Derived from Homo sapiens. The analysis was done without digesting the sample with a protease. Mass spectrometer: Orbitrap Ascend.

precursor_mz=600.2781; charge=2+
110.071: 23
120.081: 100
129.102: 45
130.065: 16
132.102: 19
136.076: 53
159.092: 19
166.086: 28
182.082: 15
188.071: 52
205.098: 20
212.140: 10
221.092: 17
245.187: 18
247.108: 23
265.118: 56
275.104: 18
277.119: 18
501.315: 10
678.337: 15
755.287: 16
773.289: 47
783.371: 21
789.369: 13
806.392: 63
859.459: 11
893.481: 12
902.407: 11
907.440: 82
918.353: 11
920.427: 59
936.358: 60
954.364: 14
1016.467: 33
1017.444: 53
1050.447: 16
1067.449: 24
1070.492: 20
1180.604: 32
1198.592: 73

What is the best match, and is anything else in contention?
EYTPRSWNF, probability 99%

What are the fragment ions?
166.09 [y1 +F], 806.39 [y6], 907.44 [y7 +T], 1070.49 [y8 +Y], 920.43 [b7], 789.37 [y6-NH3], 275.10 [b2-H2O], 902.41 [b7-H2O], 1016.47 [b8-H2O], 1017.44 [b8-NH3], 265.12 [a2], 120.08 [immonium F], 136.08 [immonium Y], 159.09 [immonium W]

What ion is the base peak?
The peak at m/z 120.081 comes from immonium F, that is, the immonium ion of phenylalanine.